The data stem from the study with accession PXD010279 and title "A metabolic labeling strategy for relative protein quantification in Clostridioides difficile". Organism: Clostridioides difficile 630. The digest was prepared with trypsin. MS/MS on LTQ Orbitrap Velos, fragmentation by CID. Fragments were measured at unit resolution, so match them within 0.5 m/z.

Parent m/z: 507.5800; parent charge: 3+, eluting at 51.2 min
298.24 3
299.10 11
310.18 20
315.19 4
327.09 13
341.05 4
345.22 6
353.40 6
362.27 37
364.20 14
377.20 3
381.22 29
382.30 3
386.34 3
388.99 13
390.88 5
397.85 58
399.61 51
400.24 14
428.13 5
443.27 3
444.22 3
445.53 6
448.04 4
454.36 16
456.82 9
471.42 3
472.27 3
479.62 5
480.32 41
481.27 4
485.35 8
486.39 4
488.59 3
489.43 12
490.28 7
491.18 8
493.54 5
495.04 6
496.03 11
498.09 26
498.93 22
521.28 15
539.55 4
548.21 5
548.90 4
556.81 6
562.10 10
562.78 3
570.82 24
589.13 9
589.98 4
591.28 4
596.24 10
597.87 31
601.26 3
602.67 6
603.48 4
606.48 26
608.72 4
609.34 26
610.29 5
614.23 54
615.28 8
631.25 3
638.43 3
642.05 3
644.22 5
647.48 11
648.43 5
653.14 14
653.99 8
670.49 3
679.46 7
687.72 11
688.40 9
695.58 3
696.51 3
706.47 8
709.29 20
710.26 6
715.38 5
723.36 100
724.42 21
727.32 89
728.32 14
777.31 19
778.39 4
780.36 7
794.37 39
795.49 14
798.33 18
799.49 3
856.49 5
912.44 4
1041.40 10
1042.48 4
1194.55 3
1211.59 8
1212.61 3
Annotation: 310.18 y2, 381.22 y3, 480.32 y4, 609.34 y5, 723.36 y6, 362.27 y6++, 794.37 y7, 397.85 y7++, 454.36 y8++, 597.87 y11++, 327.09 b2, 614.23 b5, 727.32 b6, 798.33 b7, 399.61 b7++, 912.44 b8, 456.82 b8++, 1041.40 b9, 521.28 b9++, 570.82 b10++, 1211.59 b11, 606.48 b11++, 687.72 b12++, 591.28 y5-H2O, 596.24 b5-H2O, 709.29 b6-H2O, 780.36 b7-H2O, 299.10 a2, 364.20 b6++ or y3-NH3, 382.30 y3 isotope, 481.27 y4 isotope, 610.29 y5 isotope, 615.28 b5 isotope, 710.26 b6-H2O isotope, 724.42 y6 isotope, 728.32 b6 isotope, 795.49 y7 isotope, 799.49 b7 isotope, 1042.48 b9 isotope, 1212.61 b11 isotope
Sequences that fit:
1. YYASEIANEVAYK - 99%
PTMs: none
Molecular formula: C70H101N15O23
Monoisotopic mass: 1519.7195 Da
Mass error: -0.9 ppm
Bonds covered: 9 of 12
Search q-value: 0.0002
Protein match: Acyl-CoA dehydrogenase, short-chain specific (acdB, Q188I5)